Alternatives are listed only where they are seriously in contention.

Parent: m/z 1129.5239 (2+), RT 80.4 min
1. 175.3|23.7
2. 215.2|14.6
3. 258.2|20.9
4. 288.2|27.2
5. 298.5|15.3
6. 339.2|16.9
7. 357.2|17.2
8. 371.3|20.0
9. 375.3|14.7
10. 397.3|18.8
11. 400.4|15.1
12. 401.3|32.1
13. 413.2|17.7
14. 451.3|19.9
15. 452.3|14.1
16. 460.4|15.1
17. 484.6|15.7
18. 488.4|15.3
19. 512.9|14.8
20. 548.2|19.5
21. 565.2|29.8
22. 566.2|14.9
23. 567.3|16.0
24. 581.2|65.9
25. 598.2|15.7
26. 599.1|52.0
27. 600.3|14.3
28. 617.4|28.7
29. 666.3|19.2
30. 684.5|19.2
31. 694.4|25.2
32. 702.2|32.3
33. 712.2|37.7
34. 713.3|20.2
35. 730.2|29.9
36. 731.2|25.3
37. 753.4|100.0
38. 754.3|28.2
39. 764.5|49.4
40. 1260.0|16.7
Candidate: ELGDDSLPSSQFLDGMNYLR picked at isotope +1 [70%] / ELGDDSLPSSQ[Deamidated]FLDGMNYLR [10%] / something unlisted [20%]
Precursor neutral mass: 2257.033 Da (M+1 peak)
Annotated peaks (first sequence): y1 +R at 175.3, y2 +L at 288.2, y3 +Y at 451.3, y4 +N at 565.2, y6 +GM at 753.4, y13^2 at 764.5, b6 at 617.4, b7 +L at 730.2, b4-H2O at 397.3, b6-H2O at 599.1, b7-H2O at 712.2, a2 at 215.2, a7 at 702.2, y4 13C at 566.2, b6-H2O 13C at 600.3, b7-H2O 13C at 713.3, y6 13C at 754.3

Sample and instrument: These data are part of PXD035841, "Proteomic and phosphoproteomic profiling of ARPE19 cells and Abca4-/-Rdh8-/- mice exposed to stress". The study covers Homo sapiens and Mus musculus. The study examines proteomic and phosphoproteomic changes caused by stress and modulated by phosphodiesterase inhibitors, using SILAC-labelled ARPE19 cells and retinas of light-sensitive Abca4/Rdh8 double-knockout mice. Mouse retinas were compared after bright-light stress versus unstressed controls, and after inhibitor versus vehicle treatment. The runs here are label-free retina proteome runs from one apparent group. Conditions of this sample: genotype: Abca4-/-Rdh8-/- double knockout; material: retina. Protein digestion was performed with trypsin. Setup: Orbitrap Fusion Lumos, HCD. Low-resolution MS/MS; allow 0.5 m/z on fragment masses.